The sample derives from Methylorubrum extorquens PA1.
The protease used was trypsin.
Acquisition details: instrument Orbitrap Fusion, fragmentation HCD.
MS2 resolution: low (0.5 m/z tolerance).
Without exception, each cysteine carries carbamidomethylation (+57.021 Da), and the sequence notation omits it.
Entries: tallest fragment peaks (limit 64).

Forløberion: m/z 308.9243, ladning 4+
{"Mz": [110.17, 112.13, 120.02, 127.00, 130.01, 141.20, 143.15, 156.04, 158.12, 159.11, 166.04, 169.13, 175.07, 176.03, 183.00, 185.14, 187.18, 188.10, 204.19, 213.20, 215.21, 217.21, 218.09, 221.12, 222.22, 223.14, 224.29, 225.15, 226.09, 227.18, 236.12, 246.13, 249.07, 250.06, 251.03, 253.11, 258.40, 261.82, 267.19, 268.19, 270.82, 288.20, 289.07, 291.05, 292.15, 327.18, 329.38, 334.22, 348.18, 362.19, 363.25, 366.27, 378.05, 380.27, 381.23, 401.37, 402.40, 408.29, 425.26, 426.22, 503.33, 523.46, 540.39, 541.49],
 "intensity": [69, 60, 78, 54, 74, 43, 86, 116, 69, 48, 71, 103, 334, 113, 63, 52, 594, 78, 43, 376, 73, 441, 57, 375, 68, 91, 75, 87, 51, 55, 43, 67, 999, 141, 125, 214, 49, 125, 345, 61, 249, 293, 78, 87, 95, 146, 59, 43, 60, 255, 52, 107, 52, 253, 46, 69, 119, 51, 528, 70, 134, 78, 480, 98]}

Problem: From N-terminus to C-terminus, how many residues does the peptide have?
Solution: Length: 10 residues.

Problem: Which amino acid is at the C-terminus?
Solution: Arginine [R].

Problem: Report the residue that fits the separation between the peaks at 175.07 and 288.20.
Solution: Taking the difference yields 113.13, in agreement with leucine or isoleucine (L/I), residue mass 113.08.

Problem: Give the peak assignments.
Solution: 175.07: y(1) +R, 288.20: y(2) +L, 425.26: y(3) +H, 213.20: y(3)++, 540.39: y(4) +D, 270.82: y(4)++, 327.18: y(5)++ +L, 267.19: b(2) +EH, 380.27: b(3) +L, 158.12: y(1)-NH3, 408.29: y(3)-NH3, 362.19: b(3)-H2O, 110.17: immonium H, 363.25: b(3)-H2O 13C, 381.23: b(3) 13C, 426.22: y(3) 13C, 541.49: y(4) 13C

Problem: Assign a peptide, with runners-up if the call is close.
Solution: EHLVTLDHLR
How sure: confident, 99%

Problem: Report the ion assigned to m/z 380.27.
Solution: The peak at m/z 380.27 is b(3): the first 3 residues (EHL), charge 1+.

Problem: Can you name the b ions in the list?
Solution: b2 and b3.

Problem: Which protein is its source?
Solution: Protein translocase subunit SecA (secA, B7KUB4), residues 809 to 818.

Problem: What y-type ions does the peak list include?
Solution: y1, y2, y3, y4 and y5.